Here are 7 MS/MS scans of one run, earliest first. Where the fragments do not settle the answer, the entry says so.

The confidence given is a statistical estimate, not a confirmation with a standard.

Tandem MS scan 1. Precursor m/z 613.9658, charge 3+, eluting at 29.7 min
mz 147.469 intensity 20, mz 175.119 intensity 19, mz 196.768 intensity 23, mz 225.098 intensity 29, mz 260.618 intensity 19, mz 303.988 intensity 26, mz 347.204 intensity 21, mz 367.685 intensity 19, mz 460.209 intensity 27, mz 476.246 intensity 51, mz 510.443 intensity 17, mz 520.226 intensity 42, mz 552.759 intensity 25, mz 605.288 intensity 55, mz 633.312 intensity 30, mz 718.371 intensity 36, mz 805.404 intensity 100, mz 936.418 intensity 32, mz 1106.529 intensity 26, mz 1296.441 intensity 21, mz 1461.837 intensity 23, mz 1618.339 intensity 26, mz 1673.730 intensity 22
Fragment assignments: [(175.119, "y1"), (347.204, "y3"), (476.246, "y4"), (605.288, "y5"), (718.371, "y6"), (805.404, "y7"), (1106.529, "y10"), (225.098, "b2"), (520.226, "b5"), (260.618, "b5 2+"), (633.312, "b6"), (367.685, "b7 2+"), (936.418, "b9"), (552.759, "b11-H2O 2+")]
What it could be:
1. HSSHALTSDVSIEETAR	99%

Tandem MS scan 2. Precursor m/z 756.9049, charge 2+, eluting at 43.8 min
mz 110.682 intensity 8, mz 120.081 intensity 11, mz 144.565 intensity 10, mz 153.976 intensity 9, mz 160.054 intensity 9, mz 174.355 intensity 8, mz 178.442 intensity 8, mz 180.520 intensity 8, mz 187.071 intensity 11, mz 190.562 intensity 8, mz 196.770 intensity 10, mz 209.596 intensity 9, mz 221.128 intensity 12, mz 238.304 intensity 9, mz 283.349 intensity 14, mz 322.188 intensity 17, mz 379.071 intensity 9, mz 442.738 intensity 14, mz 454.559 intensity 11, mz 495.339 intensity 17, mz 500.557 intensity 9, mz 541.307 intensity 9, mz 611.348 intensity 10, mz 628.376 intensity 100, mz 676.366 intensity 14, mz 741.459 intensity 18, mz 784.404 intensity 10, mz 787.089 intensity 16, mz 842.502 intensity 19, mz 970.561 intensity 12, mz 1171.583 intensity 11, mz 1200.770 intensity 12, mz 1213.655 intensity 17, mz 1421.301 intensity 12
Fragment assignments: [(628.376, "y5"), (741.459, "y6"), (842.502, "y7"), (970.561, "y8"), (1213.655, "y10"), (187.071, "b2"), (611.348, "y5-NH3"), (541.307, "y9-H2O 2+"), (495.339, "internal PLRK")]
What it could be:
1. EGINEQTIPLRKD	99%

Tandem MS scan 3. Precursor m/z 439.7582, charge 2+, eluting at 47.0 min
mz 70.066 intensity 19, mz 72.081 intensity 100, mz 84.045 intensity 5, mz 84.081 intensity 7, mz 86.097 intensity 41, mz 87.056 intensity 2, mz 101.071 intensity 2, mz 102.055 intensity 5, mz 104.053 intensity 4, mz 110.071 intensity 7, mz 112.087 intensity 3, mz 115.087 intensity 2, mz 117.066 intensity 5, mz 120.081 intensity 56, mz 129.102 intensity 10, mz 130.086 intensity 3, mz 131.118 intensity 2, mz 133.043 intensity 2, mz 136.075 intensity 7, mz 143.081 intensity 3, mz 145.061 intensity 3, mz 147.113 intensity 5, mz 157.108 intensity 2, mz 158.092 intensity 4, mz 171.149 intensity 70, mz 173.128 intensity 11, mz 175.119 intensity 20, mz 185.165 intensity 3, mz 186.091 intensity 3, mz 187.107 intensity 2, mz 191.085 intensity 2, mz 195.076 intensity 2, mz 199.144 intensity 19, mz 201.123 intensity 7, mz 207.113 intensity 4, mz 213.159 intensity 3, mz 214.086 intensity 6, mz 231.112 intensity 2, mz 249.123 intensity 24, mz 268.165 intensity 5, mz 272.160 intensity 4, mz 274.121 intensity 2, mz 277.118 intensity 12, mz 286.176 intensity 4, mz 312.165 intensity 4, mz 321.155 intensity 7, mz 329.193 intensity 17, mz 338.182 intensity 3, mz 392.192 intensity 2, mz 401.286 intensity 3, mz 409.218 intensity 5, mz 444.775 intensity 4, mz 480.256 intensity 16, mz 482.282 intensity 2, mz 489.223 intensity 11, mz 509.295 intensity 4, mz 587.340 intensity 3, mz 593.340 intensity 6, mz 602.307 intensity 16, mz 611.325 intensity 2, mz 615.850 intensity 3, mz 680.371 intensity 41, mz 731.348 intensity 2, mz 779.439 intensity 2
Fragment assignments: [(175.119, "y1"), (338.182, "y2"), (409.218, "y3"), (480.256, "y4"), (593.340, "y5"), (680.371, "y6"), (779.439, "y7"), (199.144, "b2"), (286.176, "b3"), (157.108, "y1-H2O"), (158.092, "y1-NH3"), (321.155, "y2-NH3"), (392.192, "y3-NH3"), (268.165, "b3-H2O"), (171.149, "a2"), (115.087, "internal AA-CO"), (143.081, "internal AA"), (173.128, "internal SL-CO"), (187.107, "internal VS"), (201.123, "internal SL"), (272.160, "internal SLA"), (72.081, "imm(V)"), (86.097, "imm(L/I)"), (112.087, "imm(R-NH3)"), (136.075, "imm(Y)")]
What it could be:
1. VVSLAAYR	99%

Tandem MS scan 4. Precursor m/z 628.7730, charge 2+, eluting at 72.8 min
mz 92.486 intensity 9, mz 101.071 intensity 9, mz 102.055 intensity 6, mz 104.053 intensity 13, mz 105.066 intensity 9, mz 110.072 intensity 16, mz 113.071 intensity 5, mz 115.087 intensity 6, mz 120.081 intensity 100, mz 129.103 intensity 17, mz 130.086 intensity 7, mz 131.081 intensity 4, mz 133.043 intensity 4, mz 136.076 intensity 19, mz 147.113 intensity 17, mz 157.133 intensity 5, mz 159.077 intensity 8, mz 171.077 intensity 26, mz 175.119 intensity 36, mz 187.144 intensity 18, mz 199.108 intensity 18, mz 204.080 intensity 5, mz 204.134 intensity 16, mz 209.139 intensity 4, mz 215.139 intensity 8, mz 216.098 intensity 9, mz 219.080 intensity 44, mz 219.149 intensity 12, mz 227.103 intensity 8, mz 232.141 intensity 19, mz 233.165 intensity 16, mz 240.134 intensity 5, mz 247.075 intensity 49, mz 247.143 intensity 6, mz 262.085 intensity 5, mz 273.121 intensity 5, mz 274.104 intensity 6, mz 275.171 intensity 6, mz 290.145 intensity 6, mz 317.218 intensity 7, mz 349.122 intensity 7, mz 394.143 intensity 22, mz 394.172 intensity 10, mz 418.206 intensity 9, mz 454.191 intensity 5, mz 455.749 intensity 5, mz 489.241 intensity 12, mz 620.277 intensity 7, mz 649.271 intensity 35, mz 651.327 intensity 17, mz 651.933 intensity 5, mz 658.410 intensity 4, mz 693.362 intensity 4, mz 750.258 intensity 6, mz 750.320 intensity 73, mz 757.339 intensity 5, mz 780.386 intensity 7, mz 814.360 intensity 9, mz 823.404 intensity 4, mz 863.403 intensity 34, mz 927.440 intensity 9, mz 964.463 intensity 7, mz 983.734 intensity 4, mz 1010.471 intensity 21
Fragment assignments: [(175.119, "y1"), (290.145, "y2"), (418.206, "y3"), (489.241, "y4"), (649.271, "y5"), (750.320, "y6"), (863.403, "y7"), (1010.471, "y8"), (247.075, "b2"), (394.143, "b3"), (273.121, "y2-NH3"), (219.080, "a2"), (187.144, "internal LT-CO"), (215.139, "internal LT"), (262.085, "internal TC[Carbamidomethyl]"), (101.071, "imm(Q)"), (104.053, "imm(M)"), (120.081, "imm(F)"), (133.043, "imm(C(cam))")]
What it could be:
1. DMFLTC[Carbamidomethyl]AQDR	99%

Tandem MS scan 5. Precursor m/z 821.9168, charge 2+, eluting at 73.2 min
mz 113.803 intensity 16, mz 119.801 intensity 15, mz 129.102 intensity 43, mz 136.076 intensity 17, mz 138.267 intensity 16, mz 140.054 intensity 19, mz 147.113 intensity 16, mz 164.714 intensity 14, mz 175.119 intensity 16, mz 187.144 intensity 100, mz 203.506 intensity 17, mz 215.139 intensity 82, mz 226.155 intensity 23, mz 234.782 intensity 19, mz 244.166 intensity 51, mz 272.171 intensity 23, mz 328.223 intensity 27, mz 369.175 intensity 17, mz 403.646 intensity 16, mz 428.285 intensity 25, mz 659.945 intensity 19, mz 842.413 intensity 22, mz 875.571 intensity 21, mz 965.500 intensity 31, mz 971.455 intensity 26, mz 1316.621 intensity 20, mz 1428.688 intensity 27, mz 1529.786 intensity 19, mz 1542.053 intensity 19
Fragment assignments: [(147.113, "y1"), (244.166, "y2"), (842.413, "y7"), (971.455, "y8"), (1428.688, "y12"), (215.139, "b2"), (328.223, "b3"), (129.102, "y1-H2O"), (226.155, "y2-H2O"), (187.144, "a2")]
What it could be:
1. TIIAC[Carbamidomethyl]IEGHQFEPK	90%

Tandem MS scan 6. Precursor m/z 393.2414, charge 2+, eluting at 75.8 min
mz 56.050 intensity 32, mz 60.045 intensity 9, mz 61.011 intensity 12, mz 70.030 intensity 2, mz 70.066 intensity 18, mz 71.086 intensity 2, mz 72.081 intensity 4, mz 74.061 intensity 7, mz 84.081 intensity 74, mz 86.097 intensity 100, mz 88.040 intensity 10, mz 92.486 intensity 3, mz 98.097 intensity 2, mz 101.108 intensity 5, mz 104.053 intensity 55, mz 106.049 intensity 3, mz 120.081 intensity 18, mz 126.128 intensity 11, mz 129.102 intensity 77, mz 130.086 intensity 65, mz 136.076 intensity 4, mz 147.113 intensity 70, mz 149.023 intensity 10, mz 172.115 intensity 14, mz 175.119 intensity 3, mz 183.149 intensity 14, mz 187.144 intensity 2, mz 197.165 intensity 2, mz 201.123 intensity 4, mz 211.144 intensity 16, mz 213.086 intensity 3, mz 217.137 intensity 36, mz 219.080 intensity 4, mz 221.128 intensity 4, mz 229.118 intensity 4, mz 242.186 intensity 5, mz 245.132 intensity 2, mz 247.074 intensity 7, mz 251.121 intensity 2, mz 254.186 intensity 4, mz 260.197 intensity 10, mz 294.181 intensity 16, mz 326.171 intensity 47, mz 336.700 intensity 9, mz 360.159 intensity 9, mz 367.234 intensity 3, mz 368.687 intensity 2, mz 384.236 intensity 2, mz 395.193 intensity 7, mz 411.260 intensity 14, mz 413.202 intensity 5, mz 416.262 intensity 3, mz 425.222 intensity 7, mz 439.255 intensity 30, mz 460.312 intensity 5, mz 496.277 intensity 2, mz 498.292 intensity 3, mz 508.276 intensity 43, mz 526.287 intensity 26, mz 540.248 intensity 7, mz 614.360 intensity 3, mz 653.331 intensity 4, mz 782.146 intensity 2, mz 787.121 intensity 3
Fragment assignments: [(147.113, "y1"), (260.197, "y2"), (201.123, "b2"), (413.202, "b4"), (526.287, "b5"), (129.102, "y1-H2O"), (130.086, "y1-NH3"), (242.186, "y2-H2O"), (395.193, "b4-H2O"), (508.276, "b5-H2O"), (60.045, "a1"), (498.292, "a5"), (384.236, "prec-H2O 2+"), (326.171, "internal IPD"), (439.255, "internal IPDL"), (70.066, "imm(P)"), (84.081, "imm(K-NH3)"), (86.097, "imm(L/I)"), (88.040, "imm(D)"), (101.108, "imm(K)")]
What it could be:
1. SIPDLIK	60%
2. SLPDILK	30%

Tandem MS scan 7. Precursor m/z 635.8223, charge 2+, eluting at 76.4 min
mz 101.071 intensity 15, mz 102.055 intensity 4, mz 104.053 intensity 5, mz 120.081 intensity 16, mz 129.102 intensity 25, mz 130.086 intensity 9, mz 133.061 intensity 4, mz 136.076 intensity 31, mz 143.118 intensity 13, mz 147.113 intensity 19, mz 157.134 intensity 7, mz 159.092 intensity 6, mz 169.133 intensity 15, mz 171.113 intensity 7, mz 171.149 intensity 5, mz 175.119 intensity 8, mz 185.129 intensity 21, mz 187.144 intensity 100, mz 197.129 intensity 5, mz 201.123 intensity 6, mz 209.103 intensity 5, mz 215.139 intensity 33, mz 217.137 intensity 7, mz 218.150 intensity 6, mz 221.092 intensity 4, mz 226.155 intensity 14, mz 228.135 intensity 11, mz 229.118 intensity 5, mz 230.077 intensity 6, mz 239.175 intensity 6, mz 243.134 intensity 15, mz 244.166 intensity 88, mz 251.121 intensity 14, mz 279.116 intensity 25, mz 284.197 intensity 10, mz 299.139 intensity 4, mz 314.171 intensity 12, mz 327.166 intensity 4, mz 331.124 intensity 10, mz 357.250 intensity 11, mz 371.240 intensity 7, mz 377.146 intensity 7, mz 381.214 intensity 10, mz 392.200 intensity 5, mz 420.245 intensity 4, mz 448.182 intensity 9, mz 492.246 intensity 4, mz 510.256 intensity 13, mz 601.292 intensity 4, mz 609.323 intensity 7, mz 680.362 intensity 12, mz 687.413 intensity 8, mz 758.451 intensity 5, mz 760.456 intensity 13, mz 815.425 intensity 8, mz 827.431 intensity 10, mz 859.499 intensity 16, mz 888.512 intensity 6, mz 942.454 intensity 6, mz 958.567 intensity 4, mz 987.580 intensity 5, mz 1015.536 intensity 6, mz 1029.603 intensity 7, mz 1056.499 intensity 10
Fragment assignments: [(147.113, "y1"), (218.150, "y2"), (381.214, "y3"), (510.256, "y4"), (609.323, "y5"), (680.362, "y6"), (827.431, "y7"), (942.454, "y8"), (1056.499, "y9"), (215.139, "b2"), (129.102, "y1-H2O"), (130.086, "y1-NH3"), (201.123, "y2-NH3"), (492.246, "y4-H2O"), (197.129, "b2-H2O"), (187.144, "a2"), (377.146, "internal NDF"), (448.182, "internal NDFA"), (102.055, "imm(E)"), (120.081, "imm(F)"), (136.076, "imm(Y)")]
What it could be:
1. TLNDFAVEYAK	99%
Looks chimeric with: LEAVTAINTAIR/2 at m/z 636.37, with y1 175.119, b2 243.134, b3 314.171, y6 687.413, y7 758.451, y8 859.499, y9 958.567, y10 1029.603

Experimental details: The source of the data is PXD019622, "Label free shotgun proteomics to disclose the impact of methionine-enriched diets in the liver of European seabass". Sample: Dicentrarchus labrax. European seabass juveniles were fed plant-based diets with four dietary methionine levels (0.77%, 1%, 1.36% and 1.66% w/w; 1% is the reference diet) for 85 days in triplicate tanks. Liver proteomes of three fish per tank (nine per diet) were compared by label-free shotgun proteomics to assess the hepatic response to methionine supplementation. Sample conditions: material: liver; time: 85 days of feeding. Digestion: trypsin. Spectrometer: Q Exactive.